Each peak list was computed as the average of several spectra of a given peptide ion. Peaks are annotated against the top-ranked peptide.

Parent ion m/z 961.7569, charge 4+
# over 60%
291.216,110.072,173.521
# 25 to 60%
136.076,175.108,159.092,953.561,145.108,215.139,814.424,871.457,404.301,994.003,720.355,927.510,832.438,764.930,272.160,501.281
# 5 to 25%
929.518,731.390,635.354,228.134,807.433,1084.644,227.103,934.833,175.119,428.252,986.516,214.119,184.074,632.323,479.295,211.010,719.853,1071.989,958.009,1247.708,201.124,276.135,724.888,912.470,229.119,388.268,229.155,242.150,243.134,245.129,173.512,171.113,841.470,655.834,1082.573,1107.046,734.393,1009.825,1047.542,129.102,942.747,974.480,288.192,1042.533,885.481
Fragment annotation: 110.072: H immonium | 136.076: Y immonium | 145.108: whole tag | 159.092: W immonium | 201.124: internal-VT | 215.139: internal-TL | 227.103: internal-PE | 242.150: internal-IQ | 243.134: internal-EL | 276.135: internal-FQ | 291.216: y1 | 479.295: y3 | 501.281: b3 | 632.323: b4 | 724.888: b12-H2O++ | 731.390: b5 | 807.433: b13++ | 814.424: b6-H2O | 832.438: b6 | 871.457: b14++ | 927.510: b7-H2O | 929.518: y14++ | 994.003: b16++ | 1042.533: b17++ | 1082.573: b8 | 1084.644: y8 | 1107.046: b18++ | 1247.708: y9
Peptide: (+144.10)-DIQMVTLHPSTVFQMNPEWVVYHELLLTSK(+144.10), probability 99%
PTMs: an iTRAQ 4-plex tag on the N-terminus and an iTRAQ 4-plex tag on K30; Elemental formula: C171[13C]6H275N41[15N]2O48S2; Share of listed intensity explained: 52%; Cleavages seen: 14 of 29

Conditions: Organism: Plasmodium falciparum. Acquired with HCD fragmentation.